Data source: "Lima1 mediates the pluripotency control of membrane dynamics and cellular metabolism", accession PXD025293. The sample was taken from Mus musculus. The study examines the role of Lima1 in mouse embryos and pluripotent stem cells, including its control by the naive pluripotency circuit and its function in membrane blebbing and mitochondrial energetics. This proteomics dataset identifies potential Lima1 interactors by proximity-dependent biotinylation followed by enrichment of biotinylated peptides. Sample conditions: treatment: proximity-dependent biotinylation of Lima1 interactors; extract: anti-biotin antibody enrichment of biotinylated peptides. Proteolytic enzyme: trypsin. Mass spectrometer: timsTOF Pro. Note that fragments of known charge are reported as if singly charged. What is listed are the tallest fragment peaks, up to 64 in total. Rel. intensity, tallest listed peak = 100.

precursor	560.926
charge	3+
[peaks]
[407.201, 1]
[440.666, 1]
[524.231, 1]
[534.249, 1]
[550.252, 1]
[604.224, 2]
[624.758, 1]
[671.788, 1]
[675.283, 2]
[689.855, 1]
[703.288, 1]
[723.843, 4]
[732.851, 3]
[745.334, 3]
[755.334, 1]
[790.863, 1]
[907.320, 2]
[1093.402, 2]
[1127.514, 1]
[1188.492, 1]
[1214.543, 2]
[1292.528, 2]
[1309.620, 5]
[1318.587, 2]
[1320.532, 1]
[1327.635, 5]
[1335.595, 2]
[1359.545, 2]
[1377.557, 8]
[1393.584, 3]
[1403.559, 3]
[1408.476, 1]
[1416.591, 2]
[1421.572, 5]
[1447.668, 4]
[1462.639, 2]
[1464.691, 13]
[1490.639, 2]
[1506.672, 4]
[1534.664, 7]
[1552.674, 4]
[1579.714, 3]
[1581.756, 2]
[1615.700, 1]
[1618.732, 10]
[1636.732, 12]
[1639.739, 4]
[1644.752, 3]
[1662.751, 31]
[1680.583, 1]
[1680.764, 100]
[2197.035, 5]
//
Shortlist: {"TDHLSWEWNLTIK with a calcium ion in place of two protons (+37.947 Da) (unlocalised)": "90%"}
Protein's organism: Mus musculus
Assigned peaks:
1127.514  y8
1214.543  y9
1327.635  y10
1464.691  y11
732.851  y11++
1579.714  y12
907.320  b7
1093.402  b8
604.224  b9++
1320.532  b10
1421.572  b11
1534.664  b12
1309.620  y10-H2O
1447.668  y11-NH3
723.843  y11-H2O++
1403.559  b11-H2O
1292.528  a10
1393.584  a11
1506.672  a12
1680.764  precursor